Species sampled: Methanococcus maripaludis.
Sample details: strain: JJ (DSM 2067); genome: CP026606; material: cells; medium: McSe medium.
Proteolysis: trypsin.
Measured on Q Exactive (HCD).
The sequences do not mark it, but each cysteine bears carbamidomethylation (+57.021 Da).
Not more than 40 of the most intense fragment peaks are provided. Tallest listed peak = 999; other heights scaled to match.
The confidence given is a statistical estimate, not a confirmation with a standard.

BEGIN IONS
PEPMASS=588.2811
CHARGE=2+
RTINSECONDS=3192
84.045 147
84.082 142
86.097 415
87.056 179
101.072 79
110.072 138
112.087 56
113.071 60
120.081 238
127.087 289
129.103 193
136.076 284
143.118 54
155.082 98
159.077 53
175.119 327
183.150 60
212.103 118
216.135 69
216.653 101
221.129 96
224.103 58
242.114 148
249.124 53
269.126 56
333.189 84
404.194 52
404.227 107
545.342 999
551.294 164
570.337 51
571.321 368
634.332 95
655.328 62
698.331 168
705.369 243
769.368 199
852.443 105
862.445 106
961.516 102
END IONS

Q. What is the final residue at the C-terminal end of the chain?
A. R, that is, arginine.

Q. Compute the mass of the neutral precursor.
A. Applying (m/z − 1.00728) × 2 yields 1174.548 Da.

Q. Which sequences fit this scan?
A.
  ASTFAM[Oxidation]FATGR	0.99

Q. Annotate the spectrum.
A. 112.087: R-NH3 immonium; 120.081: F immonium; 159.077: b2; 175.119: y1; 242.114: b3-H2O; 333.189: y3; 404.227: y4; 551.294: y5; 634.332: y6-CH4SO; 698.331: y6; 705.369: y7-CH4SO; 769.368: y7; 852.443: y8-CH4SO

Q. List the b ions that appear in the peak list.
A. b2.

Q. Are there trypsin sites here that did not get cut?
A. Missed cleavages: none.

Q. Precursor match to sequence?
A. That is an error of +3.0 ppm, since the calculated m/z is 588.2793.

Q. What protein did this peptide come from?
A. Transketolase (HNP85_000821, A0A7J9NQH3), residues 76 to 86 (not unique: other genes encoding it, 10).